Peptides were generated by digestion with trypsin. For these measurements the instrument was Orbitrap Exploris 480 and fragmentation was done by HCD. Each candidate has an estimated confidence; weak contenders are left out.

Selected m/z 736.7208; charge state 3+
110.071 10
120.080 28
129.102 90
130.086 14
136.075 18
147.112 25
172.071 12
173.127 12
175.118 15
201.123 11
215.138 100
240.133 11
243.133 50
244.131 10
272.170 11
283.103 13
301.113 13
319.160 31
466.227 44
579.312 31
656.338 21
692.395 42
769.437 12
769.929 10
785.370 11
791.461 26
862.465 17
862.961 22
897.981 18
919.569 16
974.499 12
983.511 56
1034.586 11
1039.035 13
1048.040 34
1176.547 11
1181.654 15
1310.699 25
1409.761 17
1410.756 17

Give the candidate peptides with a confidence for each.
IEGNAGEKVEFDKVLLFGDK, very high, 99%

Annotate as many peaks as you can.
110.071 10 ?
120.080 28 F immonium
129.102 90 y1-H2O
130.086 14 y1-NH3
136.075 18 ?
147.112 25 y1
172.071 12 int GN
173.127 12 ?
175.118 15 ?
201.123 11 ?
215.138 100 a2
240.133 11 ?
243.133 50 b2
244.131 10 y2-H2O
272.170 11 ?
283.103 13 int EGN-H2O
301.113 13 int EGN
319.160 31 y3
466.227 44 y4
579.312 31 y5
656.338 21 ?
692.395 42 y6
769.437 12 y13^2
769.929 10 ?
785.370 11 ?
791.461 26 y7
862.465 17 y15^2
862.961 22 b16-H2O^2
897.981 18 y16^2
919.569 16 y8
974.499 12 y18-H2O^2
983.511 56 y18^2
1034.586 11 y9
1039.035 13 y19-H2O^2
1048.040 34 y19^2
1176.547 11 ?
1181.654 15 y10
1310.699 25 y11
1409.761 17 y12
1410.756 17 y12+i

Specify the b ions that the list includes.
b2.

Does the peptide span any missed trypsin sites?
Cleavage did not occur after K8 and K13; the total is 2.

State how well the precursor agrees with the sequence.
The error is -3.1 ppm relative to the theoretical m/z of 736.7231.

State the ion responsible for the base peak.
At m/z 215.138 the ion is a2, which denotes the first 2 residues (IE), charge 1+, minus CO.